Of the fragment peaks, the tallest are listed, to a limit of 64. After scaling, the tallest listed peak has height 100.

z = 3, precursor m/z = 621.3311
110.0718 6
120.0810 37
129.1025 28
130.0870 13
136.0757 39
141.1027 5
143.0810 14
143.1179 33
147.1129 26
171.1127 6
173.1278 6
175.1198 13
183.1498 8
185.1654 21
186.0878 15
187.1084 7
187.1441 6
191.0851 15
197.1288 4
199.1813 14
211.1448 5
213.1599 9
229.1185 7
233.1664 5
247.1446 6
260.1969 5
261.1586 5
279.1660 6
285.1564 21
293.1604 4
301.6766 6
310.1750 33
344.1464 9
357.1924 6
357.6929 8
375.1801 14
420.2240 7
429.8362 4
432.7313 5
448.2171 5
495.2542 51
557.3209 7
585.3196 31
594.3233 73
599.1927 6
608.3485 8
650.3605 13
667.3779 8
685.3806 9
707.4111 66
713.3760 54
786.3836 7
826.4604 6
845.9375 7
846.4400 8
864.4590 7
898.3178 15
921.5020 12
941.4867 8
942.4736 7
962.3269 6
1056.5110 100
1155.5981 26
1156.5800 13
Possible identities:
- SMRPLQLDDVIVGQYK (prob. 99%)
Calculated mass: 1860.9768 Da
Precursor error: -2.8 ppm
Share of listed intensity explained: 70%
Cleavages seen: 11 of 15
From protein: Glucose-6-phosphate 1-dehydrogenase (LOC101253589, A0A3Q7HAH2)
Species: Solanum lycopersicum
Order not fixed by the main ion series: S1-R3, P4-L5, G13-Q14
Marked peaks:
110.0718 6 none
120.0810 37 none
129.1025 28 y1-H2O
130.0870 13 y1-NH3
136.0757 39 imm(Y)
141.1027 5 none
143.0810 14 none
143.1179 33 none
147.1129 26 y1
171.1127 6 none
173.1278 6 none
175.1198 13 none
183.1498 8 internal PL-CO
185.1654 21 internal VI-CO
186.0878 15 internal GQ
187.1084 7 none
187.1441 6 none
191.0851 15 a2
197.1288 4 none
199.1813 14 none
211.1448 5 internal PL
213.1599 9 internal VI
229.1185 7 internal LD
233.1664 5 none
247.1446 6 none
260.1969 5 none
261.1586 5 none
279.1660 6 none
285.1564 21 internal VGQ
293.1604 4 b5^2
301.6766 6 none
310.1750 33 y2
344.1464 9 internal LDD
357.1924 6 b6^2
357.6929 8 none
375.1801 14 b3
420.2240 7 y3-H2O
429.8362 4 none
432.7313 5 none
448.2171 5 internal VGQY
495.2542 51 y4
557.3209 7 a5
585.3196 31 b5
594.3233 73 y5
599.1927 6 none
608.3485 8 none
650.3605 13 none
667.3779 8 none
685.3806 9 a6
707.4111 66 y6
713.3760 54 b6
786.3836 7 none
826.4604 6 b7
845.9375 7 none
846.4400 8 none
864.4590 7 none
898.3178 15 none
921.5020 12 y8
941.4867 8 b8
942.4736 7 none
962.3269 6 none
1056.5110 100 b9
1155.5981 26 b10
1156.5800 13 none

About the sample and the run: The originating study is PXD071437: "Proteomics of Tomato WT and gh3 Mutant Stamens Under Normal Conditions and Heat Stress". Species sampled: Solanum lycopersicum. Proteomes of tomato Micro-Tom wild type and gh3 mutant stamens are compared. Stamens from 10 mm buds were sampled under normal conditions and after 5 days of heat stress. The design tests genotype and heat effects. Sample conditions: strain: Micro-Tom; material: stamens from 10 mm floral buds. Protease used: trypsin. The instrument used was Q Exactive.